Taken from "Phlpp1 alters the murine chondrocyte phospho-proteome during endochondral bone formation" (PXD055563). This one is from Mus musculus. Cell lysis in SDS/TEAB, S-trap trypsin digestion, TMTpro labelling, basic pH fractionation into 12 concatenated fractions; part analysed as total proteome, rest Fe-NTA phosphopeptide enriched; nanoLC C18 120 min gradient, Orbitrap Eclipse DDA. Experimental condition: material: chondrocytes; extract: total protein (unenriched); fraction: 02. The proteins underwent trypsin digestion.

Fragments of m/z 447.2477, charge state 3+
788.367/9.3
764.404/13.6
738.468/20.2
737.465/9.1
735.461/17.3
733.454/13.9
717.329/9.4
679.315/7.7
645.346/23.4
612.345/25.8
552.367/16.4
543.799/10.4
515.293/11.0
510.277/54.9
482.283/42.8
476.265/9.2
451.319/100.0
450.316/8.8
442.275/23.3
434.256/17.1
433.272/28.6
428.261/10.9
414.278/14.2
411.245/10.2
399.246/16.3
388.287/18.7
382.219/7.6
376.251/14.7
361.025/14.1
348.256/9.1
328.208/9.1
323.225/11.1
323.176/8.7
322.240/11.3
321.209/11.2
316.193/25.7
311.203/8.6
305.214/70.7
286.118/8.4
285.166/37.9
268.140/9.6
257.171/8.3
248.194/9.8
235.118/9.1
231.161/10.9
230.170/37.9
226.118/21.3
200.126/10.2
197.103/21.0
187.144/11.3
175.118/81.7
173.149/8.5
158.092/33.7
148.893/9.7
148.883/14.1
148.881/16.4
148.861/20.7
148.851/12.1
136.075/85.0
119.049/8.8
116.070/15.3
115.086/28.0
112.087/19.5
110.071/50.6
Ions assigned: 451.319 [y1 +K[TMTpro]], 552.367 [y2 +T], 285.166 [b3 +AGR], 382.219 [b4 +P], 510.277 [b5 +Q], 788.367 [b7 +YD], 268.140 [b3-NH3], 257.171 [a3], 482.283 [a5], 112.087 [imm. R-NH3], 136.075 [imm. Y], 305.214 [intact tag]
Assignment: AGRPQYDTK[TMTpro] (99%)
Modified residues: a TMTpro tag on K9
Calculated monoisotopic mass: 1338.7217 Da
Mass error: -0.3 ppm
Explained intensity: 34%
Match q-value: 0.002
Protein match: U5 small nuclear ribonucleoprotein 200 kDa helicase (Snrnp200, Q6P4T2)
Residues: 856-864
Organism: Mus musculus
Residues the ladder does not order: A1-R3, Y6-D7